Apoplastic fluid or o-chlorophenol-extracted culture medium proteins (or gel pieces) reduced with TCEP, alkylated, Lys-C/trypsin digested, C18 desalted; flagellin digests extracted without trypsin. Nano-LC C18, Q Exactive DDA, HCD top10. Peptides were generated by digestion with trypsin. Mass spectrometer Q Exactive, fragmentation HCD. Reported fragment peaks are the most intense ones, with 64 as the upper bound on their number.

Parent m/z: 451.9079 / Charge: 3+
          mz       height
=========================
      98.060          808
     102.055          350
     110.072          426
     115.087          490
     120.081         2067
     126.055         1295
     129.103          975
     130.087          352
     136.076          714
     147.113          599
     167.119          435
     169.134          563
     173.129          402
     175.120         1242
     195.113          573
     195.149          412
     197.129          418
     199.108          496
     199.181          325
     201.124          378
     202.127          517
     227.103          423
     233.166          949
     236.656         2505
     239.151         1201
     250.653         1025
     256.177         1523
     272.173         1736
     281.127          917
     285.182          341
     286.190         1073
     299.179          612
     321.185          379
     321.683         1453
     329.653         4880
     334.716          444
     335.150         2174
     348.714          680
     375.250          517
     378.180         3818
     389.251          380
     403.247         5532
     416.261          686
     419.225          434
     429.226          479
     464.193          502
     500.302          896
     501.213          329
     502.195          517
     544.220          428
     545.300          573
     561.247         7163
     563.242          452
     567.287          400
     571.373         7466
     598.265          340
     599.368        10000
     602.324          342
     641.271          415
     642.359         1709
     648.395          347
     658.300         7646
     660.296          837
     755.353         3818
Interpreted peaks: 175.120 [y1]; 335.150 [y2]; 464.193 [y3]; 561.247 [y4]; 281.127 [y4++]; 658.300 [y5]; 329.653 [y5++]; 755.353 [y6]; 378.180 [y6++]; 256.177 [b2]; 403.247 [b3]; 202.127 [b3++]; 500.302 [b4]; 250.653 [b4++]; 599.368 [b5]; 348.714 [b6++]; 544.220 [y4-NH3]; 641.271 [y5-NH3]; 239.151 [b2-NH3]; 375.250 [a3]; 571.373 [a5]; 167.119 [PP-CO internal]; 169.134 [PV-CO internal]; 195.113 [PP internal]; 197.129 [PV internal]; 199.108 [PE-CO internal]; 227.103 [PE internal]; 102.055 [immonium E]; 120.081 [immonium F]
Potential peptides:
1. VRFPVPPPEC(+57.02)R (99%)
Precursor error: -0.3 ppm; Bonds covered: 9 of 10; Measured neutral mass: 1352.702 Da; Order not shown by the fragments: V1-R2